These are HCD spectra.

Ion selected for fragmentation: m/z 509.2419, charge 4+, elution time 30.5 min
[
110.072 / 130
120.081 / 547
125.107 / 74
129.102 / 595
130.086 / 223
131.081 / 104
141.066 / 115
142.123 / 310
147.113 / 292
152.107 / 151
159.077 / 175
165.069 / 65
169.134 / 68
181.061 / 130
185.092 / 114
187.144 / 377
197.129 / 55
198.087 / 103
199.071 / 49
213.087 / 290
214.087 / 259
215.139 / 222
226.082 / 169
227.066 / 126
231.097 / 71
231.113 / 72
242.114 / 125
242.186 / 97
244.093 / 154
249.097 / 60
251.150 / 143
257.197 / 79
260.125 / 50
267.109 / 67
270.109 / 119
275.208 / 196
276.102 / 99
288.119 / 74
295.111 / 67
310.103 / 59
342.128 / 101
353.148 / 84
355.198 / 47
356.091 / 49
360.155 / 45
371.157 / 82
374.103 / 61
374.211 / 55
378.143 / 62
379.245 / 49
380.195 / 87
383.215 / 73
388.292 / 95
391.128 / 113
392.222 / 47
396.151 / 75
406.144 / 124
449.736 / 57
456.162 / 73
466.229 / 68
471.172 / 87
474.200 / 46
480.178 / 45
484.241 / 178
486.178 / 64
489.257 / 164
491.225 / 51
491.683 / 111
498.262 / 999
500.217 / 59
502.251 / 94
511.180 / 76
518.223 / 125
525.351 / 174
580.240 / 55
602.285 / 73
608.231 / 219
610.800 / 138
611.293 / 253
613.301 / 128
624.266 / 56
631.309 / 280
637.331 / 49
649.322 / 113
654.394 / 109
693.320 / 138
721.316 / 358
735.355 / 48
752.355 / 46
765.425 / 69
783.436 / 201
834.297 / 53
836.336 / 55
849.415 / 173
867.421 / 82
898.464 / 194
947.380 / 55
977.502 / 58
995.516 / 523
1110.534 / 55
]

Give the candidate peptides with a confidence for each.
{"LTGTEFM(+15.99)QDPDEEHLKK": "secure"}

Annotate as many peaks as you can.
110.072 immonium H, 120.081 immonium F, 129.102 y1-H2O, 130.086 y1-NH3, 131.081 int TG-CO, 141.066 int TG-H2O, 147.113 y1, 159.077 int TG, 185.092 int DP-CO, 187.144 a2, 197.129 b2-H2O, 213.087 int DP, 215.139 b2, 231.097 int TE, 242.114 int TGT-H2O, 242.186 int LK, 244.093 int QD, 249.097 int EH-H2O, 251.150 int HL, 257.197 y2-H2O, 260.125 int TGT, 267.109 int EH, 270.109 int GTE-H2O, 275.208 y2, 276.102 int M(+15.99)Q, 288.119 int GTE, 295.111 int FM(+15.99), 342.128 int PDE, 355.198 b4-H2O, 378.143 int EEH-H2O, 379.245 int HLK, 380.195 int EHL, 383.215 y6-H2O^2, 388.292 y3, 391.128 int M(+15.99)QD, 392.222 y6^2, 396.151 int EEH, 449.736 y7^2, 471.172 int PDEE, 484.241 b5-H2O, 489.257 y8-H2O^2, 498.262 y8^2, 502.251 b5, 511.180 int DEEH, 525.351 y4, 608.231 int PDEEH, 610.800 y10-H2O^2, 611.293 y10-NH3^2, 631.309 b6-H2O, 649.322 b6, 654.394 y5, 693.320 y11^2, 721.316 int PDEEHL, 765.425 y6-H2O, 783.436 y6, 898.464 y7, 977.502 y8-H2O, 995.516 y8, 1110.534 y9

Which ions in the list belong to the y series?
y1, y2, y3, y4, y5, y6, y7, y8, y9 and y11.